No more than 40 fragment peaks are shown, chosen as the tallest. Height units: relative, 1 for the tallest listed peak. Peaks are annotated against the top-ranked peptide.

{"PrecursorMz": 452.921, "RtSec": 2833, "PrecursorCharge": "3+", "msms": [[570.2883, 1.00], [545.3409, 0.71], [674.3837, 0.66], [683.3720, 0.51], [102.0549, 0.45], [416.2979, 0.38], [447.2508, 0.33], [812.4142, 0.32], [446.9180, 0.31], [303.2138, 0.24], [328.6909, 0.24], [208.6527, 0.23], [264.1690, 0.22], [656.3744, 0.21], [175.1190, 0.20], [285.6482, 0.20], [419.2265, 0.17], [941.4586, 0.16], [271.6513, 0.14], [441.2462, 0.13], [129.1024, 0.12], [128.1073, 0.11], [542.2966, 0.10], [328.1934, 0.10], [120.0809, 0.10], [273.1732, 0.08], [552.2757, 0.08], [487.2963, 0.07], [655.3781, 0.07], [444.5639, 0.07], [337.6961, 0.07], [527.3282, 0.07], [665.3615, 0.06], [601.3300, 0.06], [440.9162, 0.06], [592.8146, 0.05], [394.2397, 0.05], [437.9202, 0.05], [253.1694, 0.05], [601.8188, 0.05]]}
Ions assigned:
  102.0549 imm E
  128.1073 a1
  175.1190 y1
  208.6527 y3++
  264.1690 y4-H2O++
  273.1732 y4++
  285.6482 b4++
  303.2138 y2
  328.6909 y5-H2O++
  337.6961 y5++
  394.2397 y6++
  416.2979 y3
  441.2462 b3
  446.9180 p-H2O+++
  447.2508 p-H2O+++ M+1
  527.3282 y4-H2O
  542.2966 a4
  545.3409 y4
  552.2757 b4-H2O
  570.2883 b4
  592.8146 y9-NH3++
  601.3300 y9++
  655.3781 a5
  656.3744 y5-H2O
  665.3615 b5-H2O
  674.3837 y5
  683.3720 b5
  812.4142 b6
  941.4586 b7
Suggested sequence: (+42.01)-LREEIEELKR (confidence 0.99)
Elemental formula: C58H101N17O20; Theoretical neutral mass: 1355.7409 Da; Explained intensity: 88%; Protein match: General vesicular transport factor p115 (USO1, O60763)

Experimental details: Material from Homo sapiens was analysed. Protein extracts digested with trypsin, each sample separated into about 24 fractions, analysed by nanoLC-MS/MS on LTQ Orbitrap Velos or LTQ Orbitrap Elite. Protein cleavage by trypsin. MS2 fragmentation method: HCD.